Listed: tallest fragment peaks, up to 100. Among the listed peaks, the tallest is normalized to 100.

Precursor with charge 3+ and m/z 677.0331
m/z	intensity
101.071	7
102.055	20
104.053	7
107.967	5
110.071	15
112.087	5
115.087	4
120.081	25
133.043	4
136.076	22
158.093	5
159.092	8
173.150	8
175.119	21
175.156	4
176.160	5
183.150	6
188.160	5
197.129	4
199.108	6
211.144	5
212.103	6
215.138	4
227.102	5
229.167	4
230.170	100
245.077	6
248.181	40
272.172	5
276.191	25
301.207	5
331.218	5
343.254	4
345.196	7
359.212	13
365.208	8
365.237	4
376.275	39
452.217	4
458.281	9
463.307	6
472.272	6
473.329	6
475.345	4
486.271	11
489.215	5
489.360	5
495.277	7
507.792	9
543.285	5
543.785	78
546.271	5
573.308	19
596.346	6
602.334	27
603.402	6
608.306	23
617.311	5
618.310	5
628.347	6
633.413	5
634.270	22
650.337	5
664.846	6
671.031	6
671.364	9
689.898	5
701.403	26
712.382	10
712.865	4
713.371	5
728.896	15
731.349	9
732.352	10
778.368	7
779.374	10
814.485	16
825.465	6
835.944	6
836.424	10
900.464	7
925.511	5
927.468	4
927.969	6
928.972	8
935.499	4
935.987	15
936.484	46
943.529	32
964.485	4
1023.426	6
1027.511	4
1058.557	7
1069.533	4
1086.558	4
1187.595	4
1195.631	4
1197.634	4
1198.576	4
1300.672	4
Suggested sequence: (tmt)-EVDRLEDELVN(-nh3)EK(tmt)
Certainty: 75%
Precursor neutral mass: 2028.077 Da
Interpreted peaks: Imm-E (102.055), Imm-R-17 (112.087), tag ion (230.170), a1 (331.218), b1 (359.212), b4^2 (365.208), y1 (376.275), b2 (458.281), y6^2 (472.272), b6^2 (486.271), b7^2 (543.785), b3 (573.308), y3 (602.334), b8^2 (608.306), b9^2 (664.846), parent-18^3 (671.031), parent-18^3 13C (671.364), y4 (701.403), b4-17 (712.382), y10^2 (728.896), y5 (814.485), b5-17 (825.465), y12^2 (835.944), y6-18 (925.511), y6 (943.529), y7 (1058.557), b7-17 (1069.533), b7 (1086.558), y8 (1187.595), b8-17 (1198.576), y9 (1300.672)

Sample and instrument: Sample species: Eriocheir sinensis. Sample details: material: androgenic gland. Protein digestion was performed with trypsin. The mass spectrometer used was Q Exactive HF, with HCD as the fragmentation method.